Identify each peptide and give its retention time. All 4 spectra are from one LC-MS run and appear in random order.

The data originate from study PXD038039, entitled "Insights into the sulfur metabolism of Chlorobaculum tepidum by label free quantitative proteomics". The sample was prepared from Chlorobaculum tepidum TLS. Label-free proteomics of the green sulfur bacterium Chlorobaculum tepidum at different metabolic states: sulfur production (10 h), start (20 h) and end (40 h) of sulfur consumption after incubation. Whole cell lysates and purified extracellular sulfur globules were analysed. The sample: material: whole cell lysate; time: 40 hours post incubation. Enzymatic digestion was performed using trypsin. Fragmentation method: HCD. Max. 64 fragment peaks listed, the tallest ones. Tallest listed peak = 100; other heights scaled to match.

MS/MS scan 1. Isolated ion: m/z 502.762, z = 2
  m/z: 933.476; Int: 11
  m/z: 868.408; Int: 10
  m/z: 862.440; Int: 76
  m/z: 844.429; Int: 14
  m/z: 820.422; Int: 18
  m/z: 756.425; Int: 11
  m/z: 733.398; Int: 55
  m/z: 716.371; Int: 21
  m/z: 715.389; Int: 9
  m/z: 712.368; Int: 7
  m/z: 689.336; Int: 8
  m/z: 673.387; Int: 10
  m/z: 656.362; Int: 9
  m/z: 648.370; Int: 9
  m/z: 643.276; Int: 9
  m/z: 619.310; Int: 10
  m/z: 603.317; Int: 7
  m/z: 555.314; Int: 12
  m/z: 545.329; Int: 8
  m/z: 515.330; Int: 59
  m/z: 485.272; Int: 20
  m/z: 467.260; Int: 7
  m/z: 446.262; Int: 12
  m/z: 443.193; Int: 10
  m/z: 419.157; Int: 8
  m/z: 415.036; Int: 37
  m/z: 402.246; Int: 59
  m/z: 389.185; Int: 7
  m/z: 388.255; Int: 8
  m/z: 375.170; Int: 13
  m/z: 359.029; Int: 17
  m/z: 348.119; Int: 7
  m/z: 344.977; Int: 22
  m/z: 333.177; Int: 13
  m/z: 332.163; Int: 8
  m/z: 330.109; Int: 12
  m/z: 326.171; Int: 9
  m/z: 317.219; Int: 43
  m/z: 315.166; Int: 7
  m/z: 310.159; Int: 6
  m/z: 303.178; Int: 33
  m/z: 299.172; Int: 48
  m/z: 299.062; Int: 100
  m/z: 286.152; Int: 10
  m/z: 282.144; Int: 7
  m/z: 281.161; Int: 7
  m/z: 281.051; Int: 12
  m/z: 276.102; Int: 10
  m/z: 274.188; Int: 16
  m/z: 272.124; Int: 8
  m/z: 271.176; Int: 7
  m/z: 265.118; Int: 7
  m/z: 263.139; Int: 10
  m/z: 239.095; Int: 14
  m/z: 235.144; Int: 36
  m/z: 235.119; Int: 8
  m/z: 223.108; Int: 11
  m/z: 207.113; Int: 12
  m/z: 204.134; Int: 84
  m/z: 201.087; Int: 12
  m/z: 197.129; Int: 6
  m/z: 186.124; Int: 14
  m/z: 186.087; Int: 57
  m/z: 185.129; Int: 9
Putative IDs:
#1 AAEW(+31.99)LVQR, probability 90%
Marked peaks:
  m/z: 933.476; Int: 11 (y7+)
  m/z: 868.408; Int: 10 (none)
  m/z: 862.440; Int: 76 (y6+)
  m/z: 844.429; Int: 14 (y6-H2O+)
  m/z: 820.422; Int: 18 (none)
  m/z: 756.425; Int: 11 (none)
  m/z: 733.398; Int: 55 (y5+)
  m/z: 716.371; Int: 21 (y5-NH3+)
  m/z: 715.389; Int: 9 (none)
  m/z: 712.368; Int: 7 (none)
  m/z: 689.336; Int: 8 (none)
  m/z: 673.387; Int: 10 (none)
  m/z: 656.362; Int: 9 (none)
  m/z: 648.370; Int: 9 (none)
  m/z: 643.276; Int: 9 (none)
  m/z: 619.310; Int: 10 (none)
  m/z: 603.317; Int: 7 (none)
  m/z: 555.314; Int: 12 (none)
  m/z: 545.329; Int: 8 (none)
  m/z: 515.330; Int: 59 (y4+)
  m/z: 485.272; Int: 20 (none)
  m/z: 467.260; Int: 7 (none)
  m/z: 446.262; Int: 12 (none)
  m/z: 443.193; Int: 10 (none)
  m/z: 419.157; Int: 8 (int AEW(+31.99))
  m/z: 415.036; Int: 37 (none)
  m/z: 402.246; Int: 59 (y3+)
  m/z: 389.185; Int: 7 (none)
  m/z: 388.255; Int: 8 (none)
  m/z: 375.170; Int: 13 (none)
  m/z: 359.029; Int: 17 (none)
  m/z: 348.119; Int: 7 (none)
  m/z: 344.977; Int: 22 (none)
  m/z: 333.177; Int: 13 (none)
  m/z: 332.163; Int: 8 (none)
  m/z: 330.109; Int: 12 (none)
  m/z: 326.171; Int: 9 (none)
  m/z: 317.219; Int: 43 (none)
  m/z: 315.166; Int: 7 (none)
  m/z: 310.159; Int: 6 (none)
  m/z: 303.178; Int: 33 (y2+)
  m/z: 299.172; Int: 48 (none)
  m/z: 299.062; Int: 100 (none)
  m/z: 286.152; Int: 10 (y2-NH3+)
  m/z: 282.144; Int: 7 (none)
  m/z: 281.161; Int: 7 (none)
  m/z: 281.051; Int: 12 (none)
  m/z: 276.102; Int: 10 (none)
  m/z: 274.188; Int: 16 (none)
  m/z: 272.124; Int: 8 (b3+)
  m/z: 271.176; Int: 7 (none)
  m/z: 265.118; Int: 7 (none)
  m/z: 263.139; Int: 10 (none)
  m/z: 239.095; Int: 14 (none)
  m/z: 235.144; Int: 36 (none)
  m/z: 235.119; Int: 8 (none)
  m/z: 223.108; Int: 11 (none)
  m/z: 207.113; Int: 12 (none)
  m/z: 204.134; Int: 84 (none)
  m/z: 201.087; Int: 12 (none)
  m/z: 197.129; Int: 6 (none)
  m/z: 186.124; Int: 14 (none)
  m/z: 186.087; Int: 57 (none)
  m/z: 185.129; Int: 9 (none)
Eluted at 74.1 min

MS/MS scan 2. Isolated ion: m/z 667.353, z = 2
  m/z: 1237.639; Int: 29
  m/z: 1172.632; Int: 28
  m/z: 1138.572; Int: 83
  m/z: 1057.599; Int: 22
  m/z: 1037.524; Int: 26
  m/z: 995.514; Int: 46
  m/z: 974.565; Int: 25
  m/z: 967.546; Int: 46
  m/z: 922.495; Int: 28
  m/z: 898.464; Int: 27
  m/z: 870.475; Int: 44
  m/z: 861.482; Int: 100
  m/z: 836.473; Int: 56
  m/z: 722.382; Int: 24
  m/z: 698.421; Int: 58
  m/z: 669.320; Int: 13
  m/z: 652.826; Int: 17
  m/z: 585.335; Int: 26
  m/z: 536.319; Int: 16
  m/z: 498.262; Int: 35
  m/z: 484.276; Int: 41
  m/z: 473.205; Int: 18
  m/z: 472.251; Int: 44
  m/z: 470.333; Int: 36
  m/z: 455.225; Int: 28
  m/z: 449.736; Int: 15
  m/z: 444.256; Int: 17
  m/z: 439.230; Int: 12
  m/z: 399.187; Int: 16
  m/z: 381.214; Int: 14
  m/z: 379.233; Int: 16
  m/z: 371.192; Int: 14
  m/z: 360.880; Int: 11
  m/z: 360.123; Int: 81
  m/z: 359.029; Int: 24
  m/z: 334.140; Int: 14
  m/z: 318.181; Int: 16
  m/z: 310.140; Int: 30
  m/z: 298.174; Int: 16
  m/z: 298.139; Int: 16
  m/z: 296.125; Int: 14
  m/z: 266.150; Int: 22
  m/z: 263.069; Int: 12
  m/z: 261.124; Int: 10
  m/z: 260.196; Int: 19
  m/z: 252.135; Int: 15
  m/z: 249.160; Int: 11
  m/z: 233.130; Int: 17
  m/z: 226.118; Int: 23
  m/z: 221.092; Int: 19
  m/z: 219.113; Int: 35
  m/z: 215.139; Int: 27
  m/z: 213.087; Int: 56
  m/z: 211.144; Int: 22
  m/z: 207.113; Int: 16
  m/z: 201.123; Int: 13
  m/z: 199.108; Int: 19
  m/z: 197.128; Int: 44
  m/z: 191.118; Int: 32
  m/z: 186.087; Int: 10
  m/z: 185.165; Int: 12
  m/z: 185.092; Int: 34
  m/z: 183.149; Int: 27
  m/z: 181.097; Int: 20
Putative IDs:
#1 PDM(+15.99)IYLLPAER, probability 90%
Marked peaks:
  m/z: 1237.639; Int: 29 (none)
  m/z: 1172.632; Int: 28 (y10-CH4SO+)
  m/z: 1138.572; Int: 83 (none)
  m/z: 1057.599; Int: 22 (y9-CH4SO+)
  m/z: 1037.524; Int: 26 (none)
  m/z: 995.514; Int: 46 (none)
  m/z: 974.565; Int: 25 (y8+)
  m/z: 967.546; Int: 46 (none)
  m/z: 922.495; Int: 28 (none)
  m/z: 898.464; Int: 27 (none)
  m/z: 870.475; Int: 44 (none)
  m/z: 861.482; Int: 100 (y7+)
  m/z: 836.473; Int: 56 (none)
  m/z: 722.382; Int: 24 (none)
  m/z: 698.421; Int: 58 (y6+)
  m/z: 669.320; Int: 13 (none)
  m/z: 652.826; Int: 17 (none)
  m/z: 585.335; Int: 26 (y5+)
  m/z: 536.319; Int: 16 (none)
  m/z: 498.262; Int: 35 (none)
  m/z: 484.276; Int: 41 (none)
  m/z: 473.205; Int: 18 (b4+)
  m/z: 472.251; Int: 44 (y4+)
  m/z: 470.333; Int: 36 (none)
  m/z: 455.225; Int: 28 (y4-NH3+)
  m/z: 449.736; Int: 15 (none)
  m/z: 444.256; Int: 17 (none)
  m/z: 439.230; Int: 12 (none)
  m/z: 399.187; Int: 16 (none)
  m/z: 381.214; Int: 14 (none)
  m/z: 379.233; Int: 16 (none)
  m/z: 371.192; Int: 14 (none)
  m/z: 360.880; Int: 11 (none)
  m/z: 360.123; Int: 81 (b3+)
  m/z: 359.029; Int: 24 (none)
  m/z: 334.140; Int: 14 (none)
  m/z: 318.181; Int: 16 (none)
  m/z: 310.140; Int: 30 (none)
  m/z: 298.174; Int: 16 (none)
  m/z: 298.139; Int: 16 (int PAE)
  m/z: 296.125; Int: 14 (b3-CH4SO+)
  m/z: 266.150; Int: 22 (none)
  m/z: 263.069; Int: 12 (none)
  m/z: 261.124; Int: 10 (none)
  m/z: 260.196; Int: 19 (none)
  m/z: 252.135; Int: 15 (none)
  m/z: 249.160; Int: 11 (none)
  m/z: 233.130; Int: 17 (none)
  m/z: 226.118; Int: 23 (none)
  m/z: 221.092; Int: 19 (none)
  m/z: 219.113; Int: 35 (none)
  m/z: 215.139; Int: 27 (none)
  m/z: 213.087; Int: 56 (b2+)
  m/z: 211.144; Int: 22 (none)
  m/z: 207.113; Int: 16 (none)
  m/z: 201.123; Int: 13 (none)
  m/z: 199.108; Int: 19 (none)
  m/z: 197.128; Int: 44 (none)
  m/z: 191.118; Int: 32 (none)
  m/z: 186.087; Int: 10 (none)
  m/z: 185.165; Int: 12 (none)
  m/z: 185.092; Int: 34 (a2+)
  m/z: 183.149; Int: 27 (none)
  m/z: 181.097; Int: 20 (none)
Eluted at 140.3 min

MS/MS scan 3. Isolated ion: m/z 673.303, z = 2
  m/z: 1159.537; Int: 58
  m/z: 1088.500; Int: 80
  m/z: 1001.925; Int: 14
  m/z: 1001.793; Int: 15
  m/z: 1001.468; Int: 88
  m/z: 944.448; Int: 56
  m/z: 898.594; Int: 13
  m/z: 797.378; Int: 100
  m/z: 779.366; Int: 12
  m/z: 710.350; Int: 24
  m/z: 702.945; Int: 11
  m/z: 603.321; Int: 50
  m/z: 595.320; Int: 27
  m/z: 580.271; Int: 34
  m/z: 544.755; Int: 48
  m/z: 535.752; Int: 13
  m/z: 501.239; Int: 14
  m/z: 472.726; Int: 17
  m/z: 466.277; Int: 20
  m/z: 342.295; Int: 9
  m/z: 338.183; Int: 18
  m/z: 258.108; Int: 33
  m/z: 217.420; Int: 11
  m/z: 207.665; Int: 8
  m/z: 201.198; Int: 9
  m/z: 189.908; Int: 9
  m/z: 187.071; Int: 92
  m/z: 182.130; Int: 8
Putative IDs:
#1 GEASGFSDEKYR, probability 99%
Marked peaks:
  m/z: 1159.537; Int: 58 (y10+)
  m/z: 1088.500; Int: 80 (y9+)
  m/z: 1001.925; Int: 14 (none)
  m/z: 1001.793; Int: 15 (none)
  m/z: 1001.468; Int: 88 (y8+)
  m/z: 944.448; Int: 56 (y7+)
  m/z: 898.594; Int: 13 (none)
  m/z: 797.378; Int: 100 (y6+)
  m/z: 779.366; Int: 12 (y6-H2O+)
  m/z: 710.350; Int: 24 (y5+)
  m/z: 702.945; Int: 11 (none)
  m/z: 603.321; Int: 50 (none)
  m/z: 595.320; Int: 27 (y4+)
  m/z: 580.271; Int: 34 (y10++)
  m/z: 544.755; Int: 48 (y9++)
  m/z: 535.752; Int: 13 (y9-H2O++)
  m/z: 501.239; Int: 14 (y8++)
  m/z: 472.726; Int: 17 (y7++)
  m/z: 466.277; Int: 20 (y3+)
  m/z: 342.295; Int: 9 (none)
  m/z: 338.183; Int: 18 (y2+)
  m/z: 258.108; Int: 33 (b3+)
  m/z: 217.420; Int: 11 (none)
  m/z: 207.665; Int: 8 (none)
  m/z: 201.198; Int: 9 (none)
  m/z: 189.908; Int: 9 (none)
  m/z: 187.071; Int: 92 (b2+)
  m/z: 182.130; Int: 8 (none)
Eluted at 50.1 min

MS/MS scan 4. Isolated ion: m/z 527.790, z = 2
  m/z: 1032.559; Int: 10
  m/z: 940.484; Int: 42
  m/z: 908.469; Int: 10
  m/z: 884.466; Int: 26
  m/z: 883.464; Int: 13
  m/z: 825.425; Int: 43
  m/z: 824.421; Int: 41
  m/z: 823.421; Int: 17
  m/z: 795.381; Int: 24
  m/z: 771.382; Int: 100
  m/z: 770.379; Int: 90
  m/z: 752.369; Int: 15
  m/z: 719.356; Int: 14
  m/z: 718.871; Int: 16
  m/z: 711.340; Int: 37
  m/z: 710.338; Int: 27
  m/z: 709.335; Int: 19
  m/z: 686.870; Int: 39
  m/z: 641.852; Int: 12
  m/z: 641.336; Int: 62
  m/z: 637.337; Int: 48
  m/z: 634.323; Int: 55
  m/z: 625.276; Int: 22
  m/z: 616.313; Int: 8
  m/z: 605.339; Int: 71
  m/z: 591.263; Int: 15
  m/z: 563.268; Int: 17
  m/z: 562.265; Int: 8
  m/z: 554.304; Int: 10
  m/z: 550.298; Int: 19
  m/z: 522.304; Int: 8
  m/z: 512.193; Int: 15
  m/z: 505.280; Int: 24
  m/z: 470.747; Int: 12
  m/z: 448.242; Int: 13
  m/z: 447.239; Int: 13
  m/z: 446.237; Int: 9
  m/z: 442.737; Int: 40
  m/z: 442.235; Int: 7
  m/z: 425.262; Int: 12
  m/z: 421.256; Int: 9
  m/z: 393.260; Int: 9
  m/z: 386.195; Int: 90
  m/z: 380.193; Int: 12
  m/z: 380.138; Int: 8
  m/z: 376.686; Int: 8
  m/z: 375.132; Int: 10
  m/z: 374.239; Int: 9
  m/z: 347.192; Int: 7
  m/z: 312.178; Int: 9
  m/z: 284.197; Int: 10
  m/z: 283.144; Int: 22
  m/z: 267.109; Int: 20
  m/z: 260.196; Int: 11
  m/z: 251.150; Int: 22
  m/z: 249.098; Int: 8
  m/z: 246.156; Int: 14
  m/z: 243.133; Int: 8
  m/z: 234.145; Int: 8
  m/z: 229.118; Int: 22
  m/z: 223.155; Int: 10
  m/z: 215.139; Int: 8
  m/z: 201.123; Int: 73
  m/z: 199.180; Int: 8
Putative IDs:
#1 GLLHEMNLK, probability 99%
Marked peaks:
  m/z: 1032.559; Int: 10 (none)
  m/z: 940.484; Int: 42 (none)
  m/z: 908.469; Int: 10 (b8+)
  m/z: 884.466; Int: 26 (y7+)
  m/z: 883.464; Int: 13 (none)
  m/z: 825.425; Int: 43 (none)
  m/z: 824.421; Int: 41 (none)
  m/z: 823.421; Int: 17 (none)
  m/z: 795.381; Int: 24 (b7+)
  m/z: 771.382; Int: 100 (y6+)
  m/z: 770.379; Int: 90 (none)
  m/z: 752.369; Int: 15 (none)
  m/z: 719.356; Int: 14 (none)
  m/z: 718.871; Int: 16 (none)
  m/z: 711.340; Int: 37 (none)
  m/z: 710.338; Int: 27 (none)
  m/z: 709.335; Int: 19 (none)
  m/z: 686.870; Int: 39 (none)
  m/z: 641.852; Int: 12 (none)
  m/z: 641.336; Int: 62 (none)
  m/z: 637.337; Int: 48 (none)
  m/z: 634.323; Int: 55 (y5+)
  m/z: 625.276; Int: 22 (none)
  m/z: 616.313; Int: 8 (y5-H2O+)
  m/z: 605.339; Int: 71 (none)
  m/z: 591.263; Int: 15 (none)
  m/z: 563.268; Int: 17 (none)
  m/z: 562.265; Int: 8 (none)
  m/z: 554.304; Int: 10 (none)
  m/z: 550.298; Int: 19 (b5+)
  m/z: 522.304; Int: 8 (a5+)
  m/z: 512.193; Int: 15 (int HEMN)
  m/z: 505.280; Int: 24 (y4+)
  m/z: 470.747; Int: 12 (none)
  m/z: 448.242; Int: 13 (none)
  m/z: 447.239; Int: 13 (none)
  m/z: 446.237; Int: 9 (none)
  m/z: 442.737; Int: 40 (y7++)
  m/z: 442.235; Int: 7 (none)
  m/z: 425.262; Int: 12 (none)
  m/z: 421.256; Int: 9 (b4+)
  m/z: 393.260; Int: 9 (a4+)
  m/z: 386.195; Int: 90 (y6++)
  m/z: 380.193; Int: 12 (int LHE)
  m/z: 380.138; Int: 8 (none)
  m/z: 376.686; Int: 8 (none)
  m/z: 375.132; Int: 10 (int EMN)
  m/z: 374.239; Int: 9 (y3+)
  m/z: 347.192; Int: 7 (none)
  m/z: 312.178; Int: 9 (none)
  m/z: 284.197; Int: 10 (b3+)
  m/z: 283.144; Int: 22 (none)
  m/z: 267.109; Int: 20 (none)
  m/z: 260.196; Int: 11 (y2+)
  m/z: 251.150; Int: 22 (none)
  m/z: 249.098; Int: 8 (none)
  m/z: 246.156; Int: 14 (none)
  m/z: 243.133; Int: 8 (none)
  m/z: 234.145; Int: 8 (none)
  m/z: 229.118; Int: 22 (none)
  m/z: 223.155; Int: 10 (none)
  m/z: 215.139; Int: 8 (none)
  m/z: 201.123; Int: 73 (none)
  m/z: 199.180; Int: 8 (none)
Eluted at 104.0 min